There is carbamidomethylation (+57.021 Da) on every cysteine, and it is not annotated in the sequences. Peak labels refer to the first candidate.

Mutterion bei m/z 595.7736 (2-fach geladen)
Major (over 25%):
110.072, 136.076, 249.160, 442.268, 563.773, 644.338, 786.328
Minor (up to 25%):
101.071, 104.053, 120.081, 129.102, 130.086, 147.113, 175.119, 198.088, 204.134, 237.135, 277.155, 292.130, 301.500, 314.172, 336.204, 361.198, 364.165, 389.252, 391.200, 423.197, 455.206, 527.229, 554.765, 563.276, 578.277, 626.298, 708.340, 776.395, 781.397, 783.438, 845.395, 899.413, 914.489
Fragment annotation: a2 (101.07) | y1-H2O (129.10) | y1-NH3 (130.09) | Imm-Y (136.08) | y1 (147.11) | y2 (204.13) | b3 (292.13) | y3 (364.17) | y4 (527.23) | y5 (626.30) | y6 (786.33) | y7 (899.41)
Candidate: GAYICVYCGK
Confidence in the match: good
Mods: only the fixed ones | Chemical formula: C52H79N13O15S2 | Theoretical neutral mass: 1189.5260 Da | Intensity explained: 41% | Organism: Gallus gallus

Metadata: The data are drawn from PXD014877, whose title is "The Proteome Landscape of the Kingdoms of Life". The protease used was trypsin. The peptide ions were fragmented by HCD; the mass spectrometer was Q Exactive.